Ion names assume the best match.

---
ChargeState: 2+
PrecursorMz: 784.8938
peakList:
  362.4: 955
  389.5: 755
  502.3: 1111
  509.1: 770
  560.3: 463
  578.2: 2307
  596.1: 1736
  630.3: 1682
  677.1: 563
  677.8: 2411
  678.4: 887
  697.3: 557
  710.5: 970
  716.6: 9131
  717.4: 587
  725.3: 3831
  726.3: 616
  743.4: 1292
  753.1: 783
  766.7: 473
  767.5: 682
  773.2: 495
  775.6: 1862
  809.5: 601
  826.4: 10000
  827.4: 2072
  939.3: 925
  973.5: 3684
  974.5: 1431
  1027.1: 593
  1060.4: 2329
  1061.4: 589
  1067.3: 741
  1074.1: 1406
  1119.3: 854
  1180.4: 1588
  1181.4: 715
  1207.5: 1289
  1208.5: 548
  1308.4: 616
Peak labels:
b3 362.4
y4 502.3
b4 509.1
b5-H2O 578.2
b5 596.1
y5 630.3
y11 2+ 677.8
b6-H2O 725.3
b6-H2O M+1 726.3
b6 743.4
y7-NH3 809.5
y7 826.4
y7 M+1 827.4
b8 939.3
y8 973.5
y8 M+1 974.5
y9 1060.4
y9 M+1 1061.4
b9 1067.3
b10 1180.4
b10 M+1 1181.4
y10 1207.5
y10 M+1 1208.5
b11 1308.4
ID: DVM[+15.9949]FSFPVQIQNK
Confidence in the match: 0.99
PTMs: oxidation on M3; Intensity explained: 68%; From protein: Malate dehydrogenase (BEMITA_LOCUS5247, A0A7S5HG12); Species: Bemisia tabaci; Neutral mass: 1567.773 Da; Order not fixed by the main ion series: D1-V2, P7-V8, N12-K13

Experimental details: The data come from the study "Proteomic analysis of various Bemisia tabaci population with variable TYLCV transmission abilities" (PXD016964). The sample analysed here came from Bemisia tabaci. The sample: material: whole adult insects; medium: cotton seedlings. Protease for the digest: trypsin. Which instrument? LTQ Orbitrap Velos. The fragment scans are low resolution (about ±0.5 m/z).